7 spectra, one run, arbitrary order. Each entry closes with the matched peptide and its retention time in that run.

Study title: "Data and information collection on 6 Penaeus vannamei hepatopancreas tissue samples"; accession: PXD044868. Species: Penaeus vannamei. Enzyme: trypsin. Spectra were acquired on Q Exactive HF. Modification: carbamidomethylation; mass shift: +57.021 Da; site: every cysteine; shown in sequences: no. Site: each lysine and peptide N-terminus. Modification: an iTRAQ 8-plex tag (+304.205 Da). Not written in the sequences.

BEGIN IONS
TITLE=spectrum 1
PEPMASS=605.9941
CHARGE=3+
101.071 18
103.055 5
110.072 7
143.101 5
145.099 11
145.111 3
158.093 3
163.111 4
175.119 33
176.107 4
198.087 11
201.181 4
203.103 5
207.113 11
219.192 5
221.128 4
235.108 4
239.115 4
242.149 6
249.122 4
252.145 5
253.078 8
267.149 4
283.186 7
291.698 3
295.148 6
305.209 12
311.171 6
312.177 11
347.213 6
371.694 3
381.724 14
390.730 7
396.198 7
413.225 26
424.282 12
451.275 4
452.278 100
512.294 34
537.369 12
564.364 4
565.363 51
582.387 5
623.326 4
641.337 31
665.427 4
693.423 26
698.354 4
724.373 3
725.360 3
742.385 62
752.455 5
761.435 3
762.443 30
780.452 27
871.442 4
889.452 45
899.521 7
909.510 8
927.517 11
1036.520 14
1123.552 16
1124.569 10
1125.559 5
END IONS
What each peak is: 175.12 y1; 312.18 y2; 413.23 y3; 207.11 y3^2; 512.29 y4; 641.34 y5; 742.39 y6; 371.69 y6^2; 889.45 y7; 1036.52 y8; 1123.55 y9; 452.28 b1; 565.36 b2; 693.42 b3; 780.45 b4; 927.52 b5; 158.09 y1-17; 295.15 y2-17; 396.20 y3-17; 623.33 y5-18; 724.37 y6-18; 725.36 y6-17; 871.44 y7-18; 762.44 b4-18; 909.51 b5-18; 424.28 a1; 537.37 a2; 665.43 a3; 752.46 a4; 221.13 int FT-28; 235.11 int SF; 239.12 int TH; 242.15 int LQ; 249.12 int FT; 101.07 Imm-Q; 110.07 Imm-H
Best candidate: FLQSFFTEVTHR - 99%
tR = 56.0 min

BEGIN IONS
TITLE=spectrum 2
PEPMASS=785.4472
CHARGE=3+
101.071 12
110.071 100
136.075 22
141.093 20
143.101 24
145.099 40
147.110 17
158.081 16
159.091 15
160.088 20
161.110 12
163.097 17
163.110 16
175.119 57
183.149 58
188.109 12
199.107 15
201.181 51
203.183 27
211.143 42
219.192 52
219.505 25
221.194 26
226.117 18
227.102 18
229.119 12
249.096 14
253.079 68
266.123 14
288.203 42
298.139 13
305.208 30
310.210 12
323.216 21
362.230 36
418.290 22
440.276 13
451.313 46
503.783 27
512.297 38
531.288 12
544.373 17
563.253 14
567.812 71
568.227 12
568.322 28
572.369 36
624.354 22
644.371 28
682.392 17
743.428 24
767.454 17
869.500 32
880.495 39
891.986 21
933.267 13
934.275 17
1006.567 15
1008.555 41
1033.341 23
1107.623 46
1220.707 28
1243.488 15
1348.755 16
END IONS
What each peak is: 175.12 y1; 288.20 y2; 531.29 y4; 644.37 y5; 880.50 y7; 1008.56 y8; 1107.62 y9; 1220.71 y10; 1348.76 y11; 891.99 y15^2; 362.23 b1; 572.37 b3; 869.50 b6; 1006.57 b7; 503.78 b7^2; 567.81 b8^2; 624.35 b9^2; 544.37 a3; 183.15 int PL-28; 211.14 int PL; 266.12 int HQ; 298.14 int PAE; 563.25 int PAEHQ; 101.07 Imm-Q; 110.07 Imm-H
Best candidate: GPLPAEHQIVQHVLNEIR - 99%
tR = 50.3 min

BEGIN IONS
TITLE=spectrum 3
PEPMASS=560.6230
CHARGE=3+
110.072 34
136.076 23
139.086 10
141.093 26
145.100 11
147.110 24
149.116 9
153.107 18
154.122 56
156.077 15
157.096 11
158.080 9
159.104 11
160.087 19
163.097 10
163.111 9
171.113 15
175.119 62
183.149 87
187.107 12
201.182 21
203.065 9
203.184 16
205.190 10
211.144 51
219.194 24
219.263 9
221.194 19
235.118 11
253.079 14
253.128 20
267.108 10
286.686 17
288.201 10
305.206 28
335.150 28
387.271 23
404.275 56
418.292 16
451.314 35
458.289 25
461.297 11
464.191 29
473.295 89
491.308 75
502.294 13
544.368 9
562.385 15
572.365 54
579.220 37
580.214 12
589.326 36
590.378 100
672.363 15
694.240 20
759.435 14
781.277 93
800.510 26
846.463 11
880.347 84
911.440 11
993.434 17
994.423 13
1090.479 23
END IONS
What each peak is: 175.12 y1; 335.15 y2; 464.19 y3; 579.22 y4; 694.24 y5; 781.28 y6; 880.35 y7; 993.43 y8; 1090.48 y9; 404.28 b1; 491.31 b2; 590.38 b3; 800.51 b5; 473.30 b2-18; 572.37 b3-18; 562.39 a3; 183.15 int PI-28; 187.11 int SV; 203.07 int SD; 211.14 int PI
Best candidate: VSVPIVSDDECR - 99%
tR = 38.2 min

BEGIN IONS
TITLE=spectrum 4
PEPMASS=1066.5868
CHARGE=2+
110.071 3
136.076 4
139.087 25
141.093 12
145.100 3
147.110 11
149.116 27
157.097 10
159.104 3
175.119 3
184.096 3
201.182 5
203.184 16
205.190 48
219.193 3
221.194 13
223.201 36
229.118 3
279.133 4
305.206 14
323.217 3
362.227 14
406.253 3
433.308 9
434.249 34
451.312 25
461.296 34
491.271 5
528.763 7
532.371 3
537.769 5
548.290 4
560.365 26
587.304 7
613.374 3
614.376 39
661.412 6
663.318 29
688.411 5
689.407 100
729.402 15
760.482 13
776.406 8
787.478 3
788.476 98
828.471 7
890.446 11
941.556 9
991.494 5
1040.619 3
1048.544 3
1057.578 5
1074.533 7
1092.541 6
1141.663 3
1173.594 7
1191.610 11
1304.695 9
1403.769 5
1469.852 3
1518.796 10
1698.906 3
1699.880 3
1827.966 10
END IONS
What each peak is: 451.31 y1; 614.38 y2; 729.40 y3; 828.47 y4; 941.56 y5; 1040.62 y6; 1141.66 y7; 1469.85 y10; 1698.91 y13; 434.25 b1; 491.27 b2; 548.29 b3; 663.32 b4; 776.41 b5; 890.45 b6; 991.49 b7; 1092.54 b8; 1191.61 b9; 1304.70 b10; 1403.77 b11; 1518.80 b12; 433.31 y1-18; 1074.53 b8-18; 1173.59 b9-18; 406.25 a1; 1057.58 prec-18^2; 136.08 Imm-Y
Best candidate: EGGDLNTTVLVDYK - 99%
tR = 41.5 min

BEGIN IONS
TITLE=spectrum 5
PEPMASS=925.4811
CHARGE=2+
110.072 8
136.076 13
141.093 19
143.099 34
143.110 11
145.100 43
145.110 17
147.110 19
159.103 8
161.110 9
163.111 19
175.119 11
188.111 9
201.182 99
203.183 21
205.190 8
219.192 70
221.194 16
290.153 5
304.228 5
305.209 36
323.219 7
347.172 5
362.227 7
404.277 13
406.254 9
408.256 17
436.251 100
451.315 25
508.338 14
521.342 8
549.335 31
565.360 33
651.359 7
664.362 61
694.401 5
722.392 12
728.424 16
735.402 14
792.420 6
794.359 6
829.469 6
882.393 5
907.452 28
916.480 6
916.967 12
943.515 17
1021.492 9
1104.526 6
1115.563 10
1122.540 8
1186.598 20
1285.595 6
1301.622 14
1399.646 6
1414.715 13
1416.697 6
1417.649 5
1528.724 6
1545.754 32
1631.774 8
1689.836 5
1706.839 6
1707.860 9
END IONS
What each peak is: 451.32 y1; 508.34 y2; 565.36 y3; 728.42 y4; 829.47 y5; 943.52 y6; 1115.56 y8; 1186.60 y9; 1301.62 y10; 1414.72 y11; 436.25 b1; 549.34 b2; 664.36 b3; 735.40 b4; 792.42 b5; 907.45 b6; 1021.49 b7; 1122.54 b8; 1285.60 b9; 1399.65 b11; 1104.53 b8-18; 408.26 a1; 521.34 a2; 916.48 prec-18^2; 916.97 prec-17^2; 136.08 Imm-Y; 305.21 intact tag
Best candidate: MIDAGDNTYGGK - 99%
tR = 31.3 min

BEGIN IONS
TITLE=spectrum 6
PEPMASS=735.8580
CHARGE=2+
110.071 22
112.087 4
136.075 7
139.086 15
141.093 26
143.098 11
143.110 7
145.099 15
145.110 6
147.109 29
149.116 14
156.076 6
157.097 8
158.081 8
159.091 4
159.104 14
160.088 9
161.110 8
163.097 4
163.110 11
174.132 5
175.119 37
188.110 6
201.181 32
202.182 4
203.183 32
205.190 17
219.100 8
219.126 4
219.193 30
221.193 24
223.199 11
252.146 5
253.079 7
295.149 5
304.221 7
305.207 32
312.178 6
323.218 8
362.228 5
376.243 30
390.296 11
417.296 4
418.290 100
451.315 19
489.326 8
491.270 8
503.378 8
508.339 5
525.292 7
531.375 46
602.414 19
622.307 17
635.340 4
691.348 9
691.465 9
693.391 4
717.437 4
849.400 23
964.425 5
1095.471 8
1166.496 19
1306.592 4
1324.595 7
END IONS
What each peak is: 175.12 y1; 312.18 y2; 849.40 y6; 964.43 y7; 1095.47 y8; 295.15 y2-17; 110.07 Imm-H; 112.09 Imm-R-17; 136.08 Imm-Y; 159.09 Imm-W
Best candidate: AMDWTSYHR - 99%
tR = 33.5 min

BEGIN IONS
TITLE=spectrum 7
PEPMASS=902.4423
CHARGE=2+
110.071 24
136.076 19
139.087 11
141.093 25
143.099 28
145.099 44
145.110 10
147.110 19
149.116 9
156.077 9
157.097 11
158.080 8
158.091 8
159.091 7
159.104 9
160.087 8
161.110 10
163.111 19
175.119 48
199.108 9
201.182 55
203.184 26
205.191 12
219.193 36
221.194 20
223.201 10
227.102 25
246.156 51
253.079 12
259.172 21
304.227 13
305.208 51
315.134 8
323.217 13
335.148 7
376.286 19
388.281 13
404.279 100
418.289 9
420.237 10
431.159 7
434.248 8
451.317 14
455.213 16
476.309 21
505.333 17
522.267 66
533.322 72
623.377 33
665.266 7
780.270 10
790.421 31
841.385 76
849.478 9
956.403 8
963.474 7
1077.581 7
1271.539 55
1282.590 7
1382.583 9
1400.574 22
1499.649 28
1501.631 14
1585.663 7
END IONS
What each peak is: 175.12 y1; 246.16 y2; 522.27 y4; 841.39 y7; 956.40 y8; 1271.54 y11; 1400.57 y12; 404.28 b1; 533.32 b2; 963.47 b6; 1282.59 b9; 158.09 y1-17; 1382.58 y12-18; 376.29 a1; 505.33 a2; 199.11 int EP-28; 227.10 int EP; 431.16 int PSMD
Best candidate: VEPSMDGFDFEAR - 90%
tR = 45.8 min